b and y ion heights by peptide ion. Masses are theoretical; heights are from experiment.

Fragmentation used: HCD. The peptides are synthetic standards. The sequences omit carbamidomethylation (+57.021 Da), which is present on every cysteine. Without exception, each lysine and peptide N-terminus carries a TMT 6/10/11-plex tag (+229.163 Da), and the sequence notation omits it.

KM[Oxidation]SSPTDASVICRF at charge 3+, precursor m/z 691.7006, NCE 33
166.086	136	y1
294.218	197	b1++
322.187	91	y2
367.735	76	b2++
391.205	45	y6++
411.251	166	b3++
454.767	439	b4++
482.218	151	y3
553.818	106	b6++
583.287	76	y10++
587.428	91	b1
595.302	197	y4
611.331	848	b7++
646.850	182	b8++
690.366	484	b9++
694.370	166	y5
739.900	242	b10++
781.403	242	y6
796.442	151	b11++
852.440	999	y7
876.457	76	b12++
967.467	257	y8
1068.514	121	y9
1165.567	439	y10
1252.599	136	y11
1339.631	91	y12

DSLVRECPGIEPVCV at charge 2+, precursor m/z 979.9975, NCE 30
278.117	779	y2
345.197	250	b1
377.185	70	y3
432.229	50	b2
474.238	490	y4
545.313	90	b3
603.281	90	y5
622.319	100	b9++
644.382	80	b4
678.861	220	b10++
743.382	999	b11++
791.908	470	b12++
800.483	40	b5
841.443	529	b13++
870.439	100	y8
921.458	320	b14++
929.525	60	b6
1030.470	30	y9
1089.556	90	b7
1243.630	40	b9
1315.613	30	y11
1356.714	110	b10
1485.757	350	b11
1527.766	20	y13
1614.798	70	y14
1681.878	40	b13

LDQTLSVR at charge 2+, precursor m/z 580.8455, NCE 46
175.119	999	y1
274.187	120	y2
343.254	230	b1
361.219	110	y3
458.281	869	b2
474.303	130	y4
575.351	80	y5
586.340	619	b3
687.387	559	b4
703.410	509	y6
800.472	160	b5
818.437	120	y7
887.504	70	b6

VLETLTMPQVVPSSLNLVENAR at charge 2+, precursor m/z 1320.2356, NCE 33
175.119	97	y1
246.156	32	y2
329.239	387	b1
360.199	161	y3
442.323	258	b2
489.242	97	y4
571.365	483	b3
588.310	64	y5
672.413	483	b4
701.394	32	y6
785.497	548	b5
815.437	64	y7
886.545	999	b6
928.521	32	y8
1015.553	32	y9
1017.585	838	b7
1199.638	741	y11
1242.697	64	b9
1298.706	258	y12
1341.765	129	b10
1397.775	64	y13
1440.833	193	b11
1622.886	677	y15
1624.918	32	b13
1753.927	97	y16
1854.974	64	y17

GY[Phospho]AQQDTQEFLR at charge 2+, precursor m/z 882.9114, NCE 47
175.119	999	y1
287.192	470	b1
288.203	170	y2
435.271	300	y3
530.221	480	b2
564.314	80	y4
601.258	450	b3
692.373	60	y5
729.317	360	b4
793.420	390	y6
857.376	120	b5
908.447	60	y7
972.403	140	b6
1235.601	30	y10

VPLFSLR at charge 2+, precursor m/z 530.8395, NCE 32
175.119	310	y1
288.203	20	y2
329.239	719	b1
366.724	20	y6++
375.235	20	y3
539.375	120	b3
635.388	20	y5
686.444	120	b4
732.440	999	y6
773.476	200	b5
886.560	90	b6

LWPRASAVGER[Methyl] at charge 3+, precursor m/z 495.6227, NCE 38
189.135	999	y1
237.637	30	y4++
343.254	529	b1
375.199	290	y3
391.747	310	b4++
474.267	260	y4
478.767	220	y9++
506.301	150	b7++
529.334	709	b2
545.304	210	y5
555.835	80	b8++
571.807	220	y10++
584.345	200	b9++
632.336	330	y6
648.867	330	b10++
703.373	430	y7

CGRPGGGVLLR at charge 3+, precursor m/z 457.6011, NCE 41
175.119	999	y1
288.203	100	y2
302.165	110	b3++
384.740	70	y8++
390.201	230	b1
401.287	120	y3
436.224	290	b7++
447.222	170	b2
485.758	340	b8++
491.301	60	y10++
500.355	30	y4
542.300	140	b9++
557.377	70	y5
614.398	170	y6
671.420	410	y7
768.473	609	y8
871.441	40	b7
970.509	60	b8

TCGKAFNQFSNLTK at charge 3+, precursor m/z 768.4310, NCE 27
331.218	190	b1
376.276	450	y1
453.268	120	b4++
477.323	759	y2
488.786	240	b5++
491.249	80	b2
562.320	370	b6++
590.407	270	y3
619.342	519	b7++
683.371	999	b8++
704.450	280	y4
756.905	949	b9++
791.482	579	y5
800.421	430	b10++
857.443	380	b11++
878.512	40	y11++
907.022	70	y12++
913.985	350	b12++
938.551	250	y6
964.509	140	b13++
976.565	30	b5
987.038	150	y13++
1066.609	130	y7
1123.633	20	b6
1180.652	70	y8
1327.721	30	y9

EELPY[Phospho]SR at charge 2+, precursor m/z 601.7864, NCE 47
175.119	629	y1
262.151	120	y2
359.213	390	b1
488.255	999	b2
505.181	20	y3
601.339	519	b3
602.233	250	y4
698.392	20	b4
715.317	160	y5
844.360	20	y6

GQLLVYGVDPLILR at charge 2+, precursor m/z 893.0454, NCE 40
175.119	170	y1
287.192	80	b1
288.203	40	y2
401.287	20	y3
415.250	260	b2
528.334	250	b3
611.424	999	y5
641.418	290	b4
740.487	150	b5
882.541	10	y8
903.550	30	b6
960.572	40	b7
1045.604	20	y9
1059.640	10	b8
1144.672	10	y10
1174.667	50	b9
1257.757	10	y11

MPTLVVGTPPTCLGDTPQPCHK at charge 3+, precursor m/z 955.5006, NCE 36
257.171	30	y2++
337.186	50	y3++
361.211	300	b1
376.276	240	y1
385.713	170	y4++
458.263	20	b2
498.268	70	y6++
513.335	280	y2
548.792	60	y7++
559.311	130	b3
634.816	10	y9++
672.395	579	b4
691.358	10	y10++
770.418	999	y4
771.464	839	b5
870.532	270	b6
898.477	30	y5
918.950	190	y14++
927.553	340	b7
995.529	420	y6
1028.601	470	b8
1096.577	140	y7
1211.604	40	y8
1268.625	130	y9
1381.710	40	y10
1541.740	20	y11
1642.788	10	y12
1739.841	20	y13
1836.893	20	y14

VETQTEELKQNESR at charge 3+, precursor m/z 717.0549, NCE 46
175.119	679	y1
262.151	999	y2
329.239	669	b1
391.194	90	y3
458.281	789	b2
495.780	20	y6++
505.237	150	y4
552.322	60	y7++
559.329	390	b3
616.843	30	y8++
633.295	150	y5
681.365	10	y9++
687.387	310	b4
731.889	20	y10++
758.935	20	b9++
788.435	140	b5
846.442	30	y12++
910.963	10	y13++
917.478	140	b6
988.023	10	b13++
990.553	50	y6
1046.520	180	b7
1103.637	40	y7
1159.604	50	b8
1232.680	30	y8
1361.722	30	y9
1462.770	40	y10
1820.919	20	y13

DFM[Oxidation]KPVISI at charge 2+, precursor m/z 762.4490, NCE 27
219.134	20	y2
332.218	10	y3
345.197	150	b1
492.266	30	b2
498.783	160	b4++
528.339	60	y5
547.309	10	b5++
596.844	380	b6++
639.301	20	b3
653.386	999	b7++
696.902	390	b8++
885.597	20	y6
996.559	30	b4
1032.632	10	y7
1179.701	30	y8